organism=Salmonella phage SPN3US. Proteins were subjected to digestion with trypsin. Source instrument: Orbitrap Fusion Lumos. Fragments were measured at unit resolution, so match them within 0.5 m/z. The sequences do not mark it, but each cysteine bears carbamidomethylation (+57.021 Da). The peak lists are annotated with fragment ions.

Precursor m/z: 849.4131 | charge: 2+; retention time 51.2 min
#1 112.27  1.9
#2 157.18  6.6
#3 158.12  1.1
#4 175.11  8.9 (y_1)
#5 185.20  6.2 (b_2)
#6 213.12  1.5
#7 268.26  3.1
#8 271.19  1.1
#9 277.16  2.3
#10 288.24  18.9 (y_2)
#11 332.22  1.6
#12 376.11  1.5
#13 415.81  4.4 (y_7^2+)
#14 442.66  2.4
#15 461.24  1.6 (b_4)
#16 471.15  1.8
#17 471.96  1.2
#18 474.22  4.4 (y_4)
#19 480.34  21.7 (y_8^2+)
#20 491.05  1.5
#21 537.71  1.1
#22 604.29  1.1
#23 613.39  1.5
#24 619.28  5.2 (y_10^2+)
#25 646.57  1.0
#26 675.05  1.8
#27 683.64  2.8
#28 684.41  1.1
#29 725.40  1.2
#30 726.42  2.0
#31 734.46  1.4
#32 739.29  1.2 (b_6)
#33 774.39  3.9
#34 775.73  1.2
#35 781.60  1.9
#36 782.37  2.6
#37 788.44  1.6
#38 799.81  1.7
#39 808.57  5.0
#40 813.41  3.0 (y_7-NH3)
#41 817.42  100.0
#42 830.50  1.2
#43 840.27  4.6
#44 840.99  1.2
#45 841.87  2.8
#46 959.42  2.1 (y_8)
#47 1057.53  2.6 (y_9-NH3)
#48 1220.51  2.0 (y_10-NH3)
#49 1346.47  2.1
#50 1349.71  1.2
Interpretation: ALM(+15.99)EYDESLRGELR (confidence 99%)
Calculated mass: 1696.8090 Da
Mass error: +1.5 ppm
Precursor neutral mass: 1696.812 Da
Order taken from the database: A1-L2, M3-E4, Y5-D6, S8-R10, G11-E12